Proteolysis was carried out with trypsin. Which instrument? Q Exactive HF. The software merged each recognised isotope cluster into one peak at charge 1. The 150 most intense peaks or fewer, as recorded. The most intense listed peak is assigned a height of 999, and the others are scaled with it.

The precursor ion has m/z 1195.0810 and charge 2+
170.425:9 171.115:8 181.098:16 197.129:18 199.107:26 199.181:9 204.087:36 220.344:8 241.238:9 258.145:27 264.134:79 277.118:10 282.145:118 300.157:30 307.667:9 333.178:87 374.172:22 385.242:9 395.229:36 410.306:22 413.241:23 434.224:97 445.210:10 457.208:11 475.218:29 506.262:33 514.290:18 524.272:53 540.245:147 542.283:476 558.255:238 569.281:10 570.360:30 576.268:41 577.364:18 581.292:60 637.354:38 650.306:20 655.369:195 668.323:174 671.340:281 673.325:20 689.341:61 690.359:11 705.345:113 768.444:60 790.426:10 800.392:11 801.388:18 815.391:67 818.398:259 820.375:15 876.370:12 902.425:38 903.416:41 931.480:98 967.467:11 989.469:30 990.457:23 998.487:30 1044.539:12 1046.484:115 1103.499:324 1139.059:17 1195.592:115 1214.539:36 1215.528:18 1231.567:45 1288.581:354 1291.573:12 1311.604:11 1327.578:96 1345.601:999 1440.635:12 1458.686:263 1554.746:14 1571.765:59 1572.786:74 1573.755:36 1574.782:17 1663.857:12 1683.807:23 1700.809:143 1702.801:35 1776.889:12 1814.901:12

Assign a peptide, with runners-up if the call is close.
[Acetyl]-AYPTTLELIGGQGGSSFSFTGEK
Estimated confidence: 99%

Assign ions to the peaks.
333.178 y3, 434.224 y4, 581.292 y5, 668.323 y6, 815.391 y7, 902.425 y8, 989.469 y9, 1046.484 y10, 1103.499 y11, 1231.567 y12, 1288.581 y13, 1345.601 y14, 1458.686 y15, 1571.765 y16, 1700.809 y17, 277.118 b2, 374.172 b3, 475.218 b4, 576.268 b5, 689.341 b6, 818.398 b7, 931.480 b8, 1574.782 b16, 258.145 y2-H2O, 650.306 y6-H2O, 1214.539 y12-NH3, 1327.578 y14-H2O, 1554.746 y16-NH3, 1683.807 y17-NH3, 457.208 b4-H2O, 558.255 b5-H2O, 671.340 b6-H2O, 800.392 b7-H2O, 171.115 internal-IG, 181.098 internal-PT-H2O, 199.107 internal-PT, 282.145 internal-PTT-H2O, 300.157 internal-PTT, 413.241 internal-PTTL, 542.283 internal-PTTLE, 655.369 internal-PTTLEL